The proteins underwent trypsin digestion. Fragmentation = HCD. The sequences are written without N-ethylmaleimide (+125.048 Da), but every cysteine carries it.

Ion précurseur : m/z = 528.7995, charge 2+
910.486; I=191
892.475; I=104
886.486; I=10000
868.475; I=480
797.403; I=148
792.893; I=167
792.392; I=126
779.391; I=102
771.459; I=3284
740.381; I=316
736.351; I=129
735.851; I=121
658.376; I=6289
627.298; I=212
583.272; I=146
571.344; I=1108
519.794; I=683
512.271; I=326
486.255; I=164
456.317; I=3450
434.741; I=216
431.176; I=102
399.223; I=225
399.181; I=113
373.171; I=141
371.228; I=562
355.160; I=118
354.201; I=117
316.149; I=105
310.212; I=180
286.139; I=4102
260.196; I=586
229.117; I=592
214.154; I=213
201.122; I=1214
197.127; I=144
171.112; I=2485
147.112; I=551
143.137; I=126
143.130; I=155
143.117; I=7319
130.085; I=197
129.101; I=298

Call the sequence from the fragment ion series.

The precursor is at m/z 528.7995, its charge is 2+, and its neutral mass is 1055.584 Da.

y ladder, starting at 19.018 for water plus a proton, read from the C-terminus:
y1 147.112: +128.094 = K
y2 260.196: +113.084 = L/I
y4 456.317: +196.121 = maybe P + V; order not shown
y5 571.344: +115.027 = D
y6 658.376: +87.032 = S
y7 771.459: +113.083 = L/I
y8 886.486: +115.027 = D
Gap between the last y ion and the whole peptide (MH+): 170.11 = maybe A + V, or G + L/I; order not shown

b ions in order from the N-terminus, measured from a proton (1.007):
b2 171.112: +170.105 = maybe A + V, or G + L/I; order not shown
b3 286.139: +115.027 = D
b4 399.223: +113.084 = L/I
b5 486.255: +87.032 = S
b(n) 797.403: +311.148 = an unresolved gap
b(n) 910.486: +113.083 = L/I
Step from the final b ion to the whole peptide (MH+ - H2O): 128.10 = K

These singly charged ions give only part of the sequence: [gap 170.105]DLSD[gap 196.121]LK. I and L are not distinguished.

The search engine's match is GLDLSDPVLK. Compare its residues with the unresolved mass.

GL weighs 170.106, for the gap of 170.105.
PV weighs 196.121, for the gap of 196.121.
Its calculated mass is 1055.586 Da, and the precursor gives 1055.584.

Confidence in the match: near certain
Interpreted peaks: 147.112 y1 +K, 260.196 y2 +L, 456.317 y4 +PV, 571.344 y5 +D, 658.376 y6 +S, 771.459 y7 +L, 886.486 y8 +D, 171.112 b2 +GL, 286.139 b3 +D, 399.223 b4 +L, 486.255 b5 +S, 797.403 b8 +DPV, 910.486 b9 +L, 129.101 y1-H2O, 130.085 y1-NH3, 868.475 y8-H2O, 434.741 y8-H2O²⁺, 583.272 b6-H2O, 779.391 b8-H2O, 892.475 b9-H2O, 143.117 a2, 371.228 a4, 519.794 precursor-H2O²⁺, 197.127 internal PV, 201.122 internal LS, 229.117 internal LD, 310.212 internal PVL, 316.149 internal DLS, 431.176 internal DLSD